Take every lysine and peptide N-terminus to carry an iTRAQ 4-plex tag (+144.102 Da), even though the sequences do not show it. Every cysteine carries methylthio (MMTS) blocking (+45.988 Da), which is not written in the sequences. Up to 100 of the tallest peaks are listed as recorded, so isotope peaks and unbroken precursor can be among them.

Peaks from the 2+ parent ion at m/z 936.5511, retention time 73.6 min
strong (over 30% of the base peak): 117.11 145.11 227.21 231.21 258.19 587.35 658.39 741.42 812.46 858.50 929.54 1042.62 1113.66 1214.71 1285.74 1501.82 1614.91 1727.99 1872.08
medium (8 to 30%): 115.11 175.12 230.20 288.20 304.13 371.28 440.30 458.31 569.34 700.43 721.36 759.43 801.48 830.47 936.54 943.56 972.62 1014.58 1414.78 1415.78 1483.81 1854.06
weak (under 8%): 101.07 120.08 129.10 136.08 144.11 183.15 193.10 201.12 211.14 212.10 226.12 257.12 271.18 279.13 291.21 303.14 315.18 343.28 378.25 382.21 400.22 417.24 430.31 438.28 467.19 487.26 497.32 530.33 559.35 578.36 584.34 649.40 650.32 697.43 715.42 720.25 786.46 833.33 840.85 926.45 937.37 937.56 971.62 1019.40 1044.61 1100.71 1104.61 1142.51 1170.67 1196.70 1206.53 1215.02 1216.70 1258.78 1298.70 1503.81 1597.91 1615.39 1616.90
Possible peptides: {"LISEATAIAGTGLIELR": 0.99}
Mods: only the fixed ones; Molecular formula: C80[13C]3H146N21[15N]O26; Mass error: +1.4 ppm; Backbone bonds with an ion: 15 of 16; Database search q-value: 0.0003; Observed mass: 1871.088 Da
Annotated peaks:
1501.82  y15
1872.08  precursor
1285.74  y13
1214.71  y12
929.54  y9
1113.66  y11
117.11  reporter ion
1042.62  y10
1614.91  y16
258.19  b1
145.11  tag ion
858.50  y8
658.39  b5
587.35  b4
812.46  b7-H2O
741.42  b6-H2O
371.28  b2
288.20  y2
830.47  b7
1414.78  y14
230.20  a1
759.43  b6
943.56  b8
440.30  b3-H2O
175.12  y1
458.31  b3
569.34  b4-H2O
115.11  reporter ion
1415.78  y14 isotope
936.54  precursor(2+)
700.43  y6
1014.58  b9
1483.81  y15-H2O
801.48  y7
559.35  a4
417.24  y3
343.28  a2
1196.70  y12-H2O
530.33  y4
400.22  y3-NH3
271.18  y2-NH3
430.31  a3
201.12  internal IS

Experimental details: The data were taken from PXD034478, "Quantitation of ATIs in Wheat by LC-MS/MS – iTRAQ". Organisms in this study: Triticum aestivum and Triticum turgidum subsp. durum. Recorded for this sample: material: wholemeal flour (grain); extract: total extractable protein (50% 1-propanol, Tris-HCl, DTT), tryptic peptides; itraq mix: control cultivar (114, 116) and ATI-silenced line (115, 117). Enzyme: trypsin. Instrument used: Q Exactive HF.